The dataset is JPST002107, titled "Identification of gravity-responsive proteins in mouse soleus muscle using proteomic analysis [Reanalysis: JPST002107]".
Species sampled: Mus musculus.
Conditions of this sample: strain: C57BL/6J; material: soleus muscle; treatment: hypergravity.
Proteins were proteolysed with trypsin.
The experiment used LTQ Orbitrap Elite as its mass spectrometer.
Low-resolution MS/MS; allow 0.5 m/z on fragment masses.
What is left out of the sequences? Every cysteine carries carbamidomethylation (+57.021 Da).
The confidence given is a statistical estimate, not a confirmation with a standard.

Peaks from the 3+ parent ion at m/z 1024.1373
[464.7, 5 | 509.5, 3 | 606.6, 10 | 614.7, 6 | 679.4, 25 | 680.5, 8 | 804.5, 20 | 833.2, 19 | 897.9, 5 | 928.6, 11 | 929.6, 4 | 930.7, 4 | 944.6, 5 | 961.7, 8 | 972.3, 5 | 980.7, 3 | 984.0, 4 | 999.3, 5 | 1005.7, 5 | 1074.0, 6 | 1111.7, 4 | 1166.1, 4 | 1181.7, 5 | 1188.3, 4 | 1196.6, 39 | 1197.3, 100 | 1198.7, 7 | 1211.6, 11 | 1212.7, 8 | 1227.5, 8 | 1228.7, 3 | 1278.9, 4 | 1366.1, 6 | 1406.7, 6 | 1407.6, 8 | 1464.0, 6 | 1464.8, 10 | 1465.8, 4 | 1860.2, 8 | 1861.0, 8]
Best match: GLP[Oxidation]GP[Oxidation]PGAP[Oxidation]GPQGFQGP[Oxidation]PGEPGEP[Oxidation]GGSGPMGPR (unlikely, 25%) / GLP[Oxidation]GPP[Oxidation]GAP[Oxidation]GPQGFQGP[Oxidation]PGEPGEPGGSGPMGP[Oxidation]R (unlikely, 5%) / GLP[Oxidation]GP[Oxidation]PGAP[Oxidation]GPQGFQGPP[Oxidation]GEPGEPGGSGPMGP[Oxidation]R (unlikely, 5%)
These differ only in where the modification sits.
Measured neutral mass: 3069.390 Da
Peak assignments for the leading candidate: 1196.6 -> y(25)²⁺, 679.4 -> b(8), 804.5 -> y(17)²⁺, 833.2 -> y(18)²⁺, 1211.6 -> y(13), 928.6 -> y(10), 606.6 -> y(13)²⁺, 961.7 -> y(20)-H2O²⁺, 1860.2 -> b(20), 680.5 -> b(8) iso1, 1861.0 -> b(20) iso1, 1212.7 -> y(13) iso1, 1366.1 -> y(29)²⁺, 1406.7 -> b(15), 1464.0 -> b(16), 1278.9 -> b(14), 1111.7 -> y(23)²⁺, 929.6 -> y(10) iso1